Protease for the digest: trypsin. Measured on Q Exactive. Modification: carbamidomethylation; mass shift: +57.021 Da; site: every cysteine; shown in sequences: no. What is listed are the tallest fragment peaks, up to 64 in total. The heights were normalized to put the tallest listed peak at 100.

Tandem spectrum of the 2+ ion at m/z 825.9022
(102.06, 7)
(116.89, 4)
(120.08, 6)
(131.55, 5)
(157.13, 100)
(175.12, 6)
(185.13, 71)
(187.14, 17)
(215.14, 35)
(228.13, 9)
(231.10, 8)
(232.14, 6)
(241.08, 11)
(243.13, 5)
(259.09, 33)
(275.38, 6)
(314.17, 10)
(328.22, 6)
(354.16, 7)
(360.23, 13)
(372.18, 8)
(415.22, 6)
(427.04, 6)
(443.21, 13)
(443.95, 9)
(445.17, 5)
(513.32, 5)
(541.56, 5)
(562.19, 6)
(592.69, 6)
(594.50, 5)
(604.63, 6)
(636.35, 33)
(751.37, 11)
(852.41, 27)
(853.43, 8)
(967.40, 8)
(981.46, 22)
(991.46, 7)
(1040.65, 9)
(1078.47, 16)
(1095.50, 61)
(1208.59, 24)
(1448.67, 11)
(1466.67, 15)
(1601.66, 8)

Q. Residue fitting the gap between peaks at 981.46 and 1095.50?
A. The residue mass of asparagine (N) is 114.04, which matches the gap of 114.04.

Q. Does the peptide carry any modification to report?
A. No, none.

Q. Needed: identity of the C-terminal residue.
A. Lysine (K)

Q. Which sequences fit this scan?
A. AIEELNETDFEGRK (confidence 99%)

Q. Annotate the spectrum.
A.
120.08 → imm F
157.13 → a(2)
185.13 → b(2)
215.14 → internal IE-CO
228.13 → internal LN
231.10 → internal ET
241.08 → internal EE-H2O
243.13 → internal IE
259.09 → internal EE
314.17 → b(3)
354.16 → internal IEE-H2O
360.23 → y(3)
372.18 → internal IEE
415.22 → a(4)
443.21 → b(4)
636.35 → y(5)
751.37 → y(6)
852.41 → y(7)
981.46 → y(8)
1078.47 → y(9)-NH3
1095.50 → y(9)
1208.59 → y(10)
1448.67 → y(12)-H2O
1466.67 → y(12)

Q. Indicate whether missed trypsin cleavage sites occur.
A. Cleavage was missed after R13, for a total of 1.